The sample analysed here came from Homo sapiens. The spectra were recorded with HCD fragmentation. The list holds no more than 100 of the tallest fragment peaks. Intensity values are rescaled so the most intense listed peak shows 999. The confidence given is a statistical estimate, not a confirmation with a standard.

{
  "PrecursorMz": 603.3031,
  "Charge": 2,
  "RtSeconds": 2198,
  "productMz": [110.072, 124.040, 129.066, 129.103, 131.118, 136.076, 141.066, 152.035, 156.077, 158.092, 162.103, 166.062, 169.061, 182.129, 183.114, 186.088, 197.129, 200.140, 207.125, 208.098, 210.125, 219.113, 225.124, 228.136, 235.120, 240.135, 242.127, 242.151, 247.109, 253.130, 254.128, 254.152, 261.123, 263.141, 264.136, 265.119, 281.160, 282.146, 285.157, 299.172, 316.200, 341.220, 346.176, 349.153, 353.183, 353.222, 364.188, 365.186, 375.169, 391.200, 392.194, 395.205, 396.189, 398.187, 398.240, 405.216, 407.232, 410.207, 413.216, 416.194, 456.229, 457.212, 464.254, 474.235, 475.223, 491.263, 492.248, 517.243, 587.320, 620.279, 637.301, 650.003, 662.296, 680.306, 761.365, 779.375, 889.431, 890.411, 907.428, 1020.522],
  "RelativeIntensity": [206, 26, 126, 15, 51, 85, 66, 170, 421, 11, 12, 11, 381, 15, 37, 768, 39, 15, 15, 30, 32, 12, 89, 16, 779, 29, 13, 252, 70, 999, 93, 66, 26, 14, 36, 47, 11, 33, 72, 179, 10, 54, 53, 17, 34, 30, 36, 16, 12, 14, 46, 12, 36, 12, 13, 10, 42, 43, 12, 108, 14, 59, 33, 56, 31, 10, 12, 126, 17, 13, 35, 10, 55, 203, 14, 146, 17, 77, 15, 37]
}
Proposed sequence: GQLQVYTYPH 0.99
Modifications: none; Elemental formula: C56H80N14O16; Monoisotopic mass: 1204.5877 Da; Error: +3.3 ppm; Intensity explained: 77%; Backbone bonds with an ion: 8 of 9; Species: Homo sapiens; Neutral mass: 1204.592 Da
Ion assignments: y2+ = 253.130, y2-H2O+ = 235.120, b2+ = 186.088, y1+ = 156.077, b2-NH3+ = 169.061, internal QL = 242.151, Imm-H = 110.072, y5+ = 680.306, b3+ = 299.172, y6+ = 779.375, y4+ = 517.243, y3+ = 416.194, Imm-Y = 136.076, y7-NH3+ = 890.411, internal YT-H2O = 247.109, y5-H2O+ = 662.296, internal LQV = 341.220, internal VYT-H2O = 346.176, internal YT = 265.119, b4-NH3+ = 410.207, y8+ = 1020.522, internal VYT = 364.188, b3-NH3+ = 282.146, internal YP = 261.123, y7-H2O+ = 889.431, internal QV = 228.136, y7+ = 907.428, internal QV-CO = 200.140, internal VY = 263.141, internal QVY = 391.200, y6-H2O+ = 761.365, internal QVYT = 492.248, y3-H2O+ = 398.187, a2+ = 158.092, b3-H2O+ = 281.160